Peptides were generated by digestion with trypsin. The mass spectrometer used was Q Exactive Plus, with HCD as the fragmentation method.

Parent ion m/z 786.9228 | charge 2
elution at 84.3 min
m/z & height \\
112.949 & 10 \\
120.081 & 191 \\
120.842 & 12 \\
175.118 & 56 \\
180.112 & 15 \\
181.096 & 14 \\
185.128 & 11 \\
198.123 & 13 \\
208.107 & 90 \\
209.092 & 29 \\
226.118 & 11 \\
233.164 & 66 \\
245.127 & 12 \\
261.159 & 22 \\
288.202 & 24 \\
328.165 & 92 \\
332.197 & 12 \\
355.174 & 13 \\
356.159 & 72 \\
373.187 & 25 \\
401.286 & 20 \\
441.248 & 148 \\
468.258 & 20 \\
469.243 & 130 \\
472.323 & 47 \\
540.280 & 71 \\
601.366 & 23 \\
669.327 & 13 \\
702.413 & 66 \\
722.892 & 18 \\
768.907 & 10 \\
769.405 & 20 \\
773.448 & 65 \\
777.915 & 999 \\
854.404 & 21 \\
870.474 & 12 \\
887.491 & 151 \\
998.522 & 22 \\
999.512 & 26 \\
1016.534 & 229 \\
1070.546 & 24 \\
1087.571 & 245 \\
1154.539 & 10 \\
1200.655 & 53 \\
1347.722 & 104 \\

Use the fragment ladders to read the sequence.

The 2+ precursor at m/z 786.9228 corresponds to a neutral mass of 1571.831 Da.

y series, read from the C-terminus, starting from water plus a proton (19.018):
y1 175.118: +156.100 = R
y2 288.202: +113.084 = L/I
y3 401.286: +113.084 = L/I
y4 472.323: +71.037 = A
y5 601.366: +129.043 = E
y6 702.413: +101.047 = T
y7 773.448: +71.035 = A
y8 887.491: +114.043 = N
y9 1016.534: +129.043 = E
y10 1087.571: +71.037 = A
y11 1200.655: +113.084 = L/I
y12 1347.722: +147.067 = F
Last y ion to MH+: 225.12 = a gap consistent with P + Q

Reading from the N-terminal end, the b series starts at a proton (1.007):
b2 226.118: +225.111 = a gap consistent with P + Q
b3 373.187: +147.069 = F

These singly charged ions give only part of the sequence: <gap 225.111>FLAENATEALLR. L stands for leucine or isoleucine, which have the same mass.

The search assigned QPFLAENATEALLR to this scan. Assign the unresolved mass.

The gap of 225.111 is QP, calculated 225.111.
Whole peptide: calculated 1571.831 Da, measured 1571.831.

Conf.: confident
Assigned peaks:
777.915 p-H2O++
1087.571 y10
1016.534 y9
120.081 imm F
887.491 y8
469.243 b4-NH3
1347.722 y12
208.107 b2-H2O
356.159 b3-NH3
540.280 b5-NH3
233.164 FL-CO internal
702.413 y6
773.448 y7
175.118 y1
1200.655 y11
472.323 y4
209.092 b2-NH3
999.512 y9-NH3
373.187 b3
1070.546 y10-NH3
288.202 y2
601.366 y5
261.159 FL internal
998.522 y9-H2O
854.404 b8-NH3
468.258 b4-H2O
401.286 y3
722.892 y13++
198.123 a2
669.327 b6-NH3
355.174 b3-H2O
245.127 PF internal
332.197 FLA internal
185.128 LA internal
226.118 b2
1154.539 b11-H2O